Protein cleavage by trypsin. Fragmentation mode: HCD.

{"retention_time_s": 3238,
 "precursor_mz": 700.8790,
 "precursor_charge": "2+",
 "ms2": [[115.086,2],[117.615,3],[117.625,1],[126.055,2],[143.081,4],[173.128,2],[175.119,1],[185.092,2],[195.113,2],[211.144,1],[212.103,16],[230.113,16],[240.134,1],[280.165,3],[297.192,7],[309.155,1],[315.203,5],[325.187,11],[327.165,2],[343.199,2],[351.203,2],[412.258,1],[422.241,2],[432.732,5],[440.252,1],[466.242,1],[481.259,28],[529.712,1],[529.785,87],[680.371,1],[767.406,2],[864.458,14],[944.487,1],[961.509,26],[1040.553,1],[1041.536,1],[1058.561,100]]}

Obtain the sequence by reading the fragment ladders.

Neutral precursor mass: 1399.743 Da, from m/z 700.8790 at charge 2+.

y series read C-terminus first; origin at water plus a proton (19.018):
y1 175.119: +156.101 = R
y? 466.242: +291.123 = perhaps Q + Y (order unknown)
y? 680.371: +214.129 = perhaps L/I + T (order unknown)
y? 767.406: +87.035 = S
y? 864.458: +97.052 = P
y? 961.509: +97.051 = P
y? 1058.561: +97.052 = P
Whole peptide (MH+) minus the last y ion: 342.19 = perhaps R + W (order unknown)

b series, N-terminal residue first, counted from a proton (1.007):
b2 143.081: +142.074 = a mass that would fit A + A
b3 230.113: +87.032 = S
b4 343.199: +113.086 = L/I
b5 440.252: +97.053 = P

The steps fix <gap 142.074>SLPPPS<gap 214.129><gap 291.123>R, where a mass stands for residues that they leave open. Leu and Ile weigh the same, so both are written L.

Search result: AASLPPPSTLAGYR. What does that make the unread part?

- AA: calculated 142.074, observed 142.074
- TL: calculated 214.132, observed 214.129
- AGY: calculated 291.122, observed 291.123
Its calculated mass is 1399.746 Da, and the precursor gives 1399.743.

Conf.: 0.99
Peak annotations:
ion	m/z
y1	175.119
y4	466.242
y6	680.371
y7	767.406
y8	864.458
y8^2+	432.732
y9	961.509
y9^2+	481.259
y10	1058.561
y10^2+	529.785
b2	143.081
b3	230.113
b4	343.199
b5	440.252
y9-NH3	944.487
y10-H2O	1040.553
y10-NH3	1041.536
b3-H2O	212.103
b4-H2O	325.187
b5-H2O	422.241
a2	115.086
a4	315.203
a5	412.258
internal-PS	185.092
internal-PP	195.113
internal-LP	211.144